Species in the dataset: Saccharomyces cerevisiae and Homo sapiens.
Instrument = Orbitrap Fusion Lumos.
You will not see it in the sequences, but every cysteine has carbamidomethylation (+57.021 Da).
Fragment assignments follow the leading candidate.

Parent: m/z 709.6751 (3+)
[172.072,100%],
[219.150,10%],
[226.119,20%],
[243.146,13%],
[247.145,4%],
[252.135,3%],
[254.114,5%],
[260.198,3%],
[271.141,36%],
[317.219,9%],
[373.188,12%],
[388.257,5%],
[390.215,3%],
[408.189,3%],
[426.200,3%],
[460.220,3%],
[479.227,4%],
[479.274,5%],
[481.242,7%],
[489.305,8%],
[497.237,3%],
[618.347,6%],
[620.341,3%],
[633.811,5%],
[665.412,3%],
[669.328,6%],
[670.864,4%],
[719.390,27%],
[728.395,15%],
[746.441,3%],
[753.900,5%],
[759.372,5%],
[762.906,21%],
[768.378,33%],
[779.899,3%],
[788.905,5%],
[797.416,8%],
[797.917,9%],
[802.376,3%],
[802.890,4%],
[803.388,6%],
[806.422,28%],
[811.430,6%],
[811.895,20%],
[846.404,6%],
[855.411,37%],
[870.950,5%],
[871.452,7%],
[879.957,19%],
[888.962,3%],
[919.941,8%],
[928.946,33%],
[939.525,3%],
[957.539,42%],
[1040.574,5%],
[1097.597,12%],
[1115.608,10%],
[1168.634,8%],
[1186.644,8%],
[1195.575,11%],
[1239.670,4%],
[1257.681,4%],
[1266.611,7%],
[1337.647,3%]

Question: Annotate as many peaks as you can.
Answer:
y2	260.20
y3	317.22
y4	388.26
y5	489.31
y6	618.35
y7	746.44
y9	957.54
y9++	479.27
y11	1195.58
y12	1266.61
y12++	633.81
y13	1337.65
y13++	669.33
y15++	768.38
y16++	811.90
y17++	855.41
y18++	928.95
b2	172.07
b3	271.14
y9-H2O	939.53
y10-H3PO4	1040.57
y11-H3PO4	1097.60
y12-H3PO4	1168.63
y13-H3PO4	1239.67
y13-H3PO4++	620.34
y14-H3PO4++	670.86
y15-H3PO4++	719.39
y15-H2O++	759.37
y16-H3PO4++	762.91
y16-H2O++	802.89
y16-NH3++	803.39
y17-H3PO4++	806.42
y17-H2O++	846.40
y18-H3PO4++	879.96
y18-H2O++	919.94
b3-NH3	254.11
a3	243.15
internal VF-CO	219.15
internal VF	247.15

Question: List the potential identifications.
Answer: GNVFSSPTAAGT(ph)PNKETAGLK - very strong

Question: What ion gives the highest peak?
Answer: Ion b2 is the peak at m/z 172.072: the first 2 residues (GN), charge 1+.

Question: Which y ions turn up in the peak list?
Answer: y2, y3, y4, y5, y6, y7, y9, y11, y12, y13, y15, y16, y17 and y18.